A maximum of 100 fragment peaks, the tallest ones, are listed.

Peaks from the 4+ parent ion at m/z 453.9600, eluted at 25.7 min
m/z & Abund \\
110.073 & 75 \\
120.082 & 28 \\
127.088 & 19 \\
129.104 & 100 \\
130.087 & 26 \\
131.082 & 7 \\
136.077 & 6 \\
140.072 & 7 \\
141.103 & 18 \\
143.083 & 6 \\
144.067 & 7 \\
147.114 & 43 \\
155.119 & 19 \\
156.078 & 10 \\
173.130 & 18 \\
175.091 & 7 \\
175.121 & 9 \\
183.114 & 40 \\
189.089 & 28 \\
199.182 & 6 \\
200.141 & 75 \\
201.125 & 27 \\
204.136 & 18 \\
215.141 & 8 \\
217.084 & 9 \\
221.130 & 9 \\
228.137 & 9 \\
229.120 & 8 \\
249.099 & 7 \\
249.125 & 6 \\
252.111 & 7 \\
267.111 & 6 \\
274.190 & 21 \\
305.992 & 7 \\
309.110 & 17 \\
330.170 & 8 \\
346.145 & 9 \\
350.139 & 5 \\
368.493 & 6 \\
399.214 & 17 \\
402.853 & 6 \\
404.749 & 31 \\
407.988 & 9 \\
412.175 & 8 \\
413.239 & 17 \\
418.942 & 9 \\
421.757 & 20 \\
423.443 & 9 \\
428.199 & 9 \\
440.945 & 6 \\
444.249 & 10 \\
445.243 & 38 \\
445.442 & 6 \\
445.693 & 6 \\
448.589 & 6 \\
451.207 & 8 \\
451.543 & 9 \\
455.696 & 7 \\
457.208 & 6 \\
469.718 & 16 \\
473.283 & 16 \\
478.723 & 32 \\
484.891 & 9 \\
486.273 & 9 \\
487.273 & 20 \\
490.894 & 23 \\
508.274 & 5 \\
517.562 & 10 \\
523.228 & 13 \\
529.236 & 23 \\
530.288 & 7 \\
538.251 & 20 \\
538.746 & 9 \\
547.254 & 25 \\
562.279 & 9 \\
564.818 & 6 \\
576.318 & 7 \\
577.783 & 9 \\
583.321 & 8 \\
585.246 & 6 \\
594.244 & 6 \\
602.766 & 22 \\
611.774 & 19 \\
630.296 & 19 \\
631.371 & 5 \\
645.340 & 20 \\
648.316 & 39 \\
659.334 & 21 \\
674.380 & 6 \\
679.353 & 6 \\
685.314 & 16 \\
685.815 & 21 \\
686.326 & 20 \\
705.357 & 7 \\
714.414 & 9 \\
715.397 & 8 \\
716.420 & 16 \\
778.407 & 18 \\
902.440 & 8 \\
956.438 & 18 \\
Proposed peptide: NLDTFEHGGGHSYNHK
Posterior probability: 99%
Modifications: none
Monoisotopic mass: 1811.7976 Da
Error: +7.3 ppm
Taxon: Homo sapiens
Observed mass: 1811.811 Da
What each peak is: H immonium = 110.073, F immonium = 120.082, y1-H2O+ = 129.104, y1-NH3+ = 130.087, Y immonium = 136.077, y1+ = 147.114, a2+ = 200.141, b2+ = 228.137, int(HGG) = 252.111, int(LDT) = 330.170, y12+++ = 457.208, y9-H2O++ = 469.718, y9++ = 478.723, y13+++ = 490.894, y14+++ = 529.236, y10-H2O++ = 538.251, y10-NH3++ = 538.746, y10++ = 547.254, y11-H2O++ = 602.766, y11++ = 611.774, y5-H2O+ = 630.296, y5+ = 648.316, y12++ = 685.314, y12++ 13C = 685.815, y9+ = 956.438

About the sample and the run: Species sampled: Homo sapiens. The digest was prepared with trypsin. Fragmented by HCD.